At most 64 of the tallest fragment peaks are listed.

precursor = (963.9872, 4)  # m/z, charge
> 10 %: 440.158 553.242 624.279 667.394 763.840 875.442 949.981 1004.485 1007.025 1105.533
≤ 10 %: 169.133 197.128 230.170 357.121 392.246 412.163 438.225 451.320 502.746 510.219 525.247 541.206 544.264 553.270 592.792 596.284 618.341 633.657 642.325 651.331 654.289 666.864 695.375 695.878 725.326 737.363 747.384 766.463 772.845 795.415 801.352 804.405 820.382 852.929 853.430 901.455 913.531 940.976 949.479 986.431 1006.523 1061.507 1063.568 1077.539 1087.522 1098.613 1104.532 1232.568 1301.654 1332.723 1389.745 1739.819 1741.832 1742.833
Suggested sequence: [+304.2071]-SPEEGAETPVY[+79.9663]LALLPPDAEGPHGQFVSEK[+304.2071]
Confidence: firm
PTMs: a TMTpro tag on the N-terminus, phosphorylation on Y11 and a TMTpro tag on K30 | Monoisotopic mass: 3851.9156 Da | Error: +1.1 ppm | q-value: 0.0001 | Protein match: Carbonyl reductase [NADPH] 1 (CBR1, P16152) | Protein positions: 243-272 | Measured neutral mass: 3851.920 Da | Order taken from the database: P2-E3, P9-V10, Y11-L14, A19-E20, P22-H23, G24-Q25, S28-E29
Ions assigned:
y1: 451.32
y3: 667.39
y4: 766.46
y5: 913.53
y7: 1098.61
y9: 1332.72
y9²⁺: 666.86
y10: 1389.75
y10²⁺: 695.38
y12²⁺: 795.42
y13²⁺: 852.93
y14²⁺: 901.46
y15²⁺: 949.98
y15³⁺: 633.66
y16²⁺: 1006.52
b1: 392.25
b3: 618.34
b4: 747.38
b5: 804.41
b6: 875.44
b7: 1004.49
b8: 1105.53
b10: 1301.65
y15-H2O²⁺: 940.98
b8-H2O: 1087.52
a8: 1077.54
int. PV-CO: 169.13
int. PV: 197.13
int. Y[+79.9663]L: 357.12
int. PVY[+79.9663]: 440.16
int. PPDAE: 510.22
int. TPVY[+79.9663]: 541.21
int. PVY[+79.9663]L: 553.24
int. PVY[+79.9663]LA: 624.28
int. PVY[+79.9663]LAL: 737.36
y10²⁺ isotope: 695.88
y13²⁺ isotope: 853.43
y16²⁺ isotope: 1007.03

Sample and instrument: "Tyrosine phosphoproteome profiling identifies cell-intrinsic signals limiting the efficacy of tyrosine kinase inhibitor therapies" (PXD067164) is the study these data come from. The sample material stems from Homo sapiens. For digestion, trypsin was used. Peptides were fragmented with HCD and the spectra were recorded on Orbitrap Exploris 480.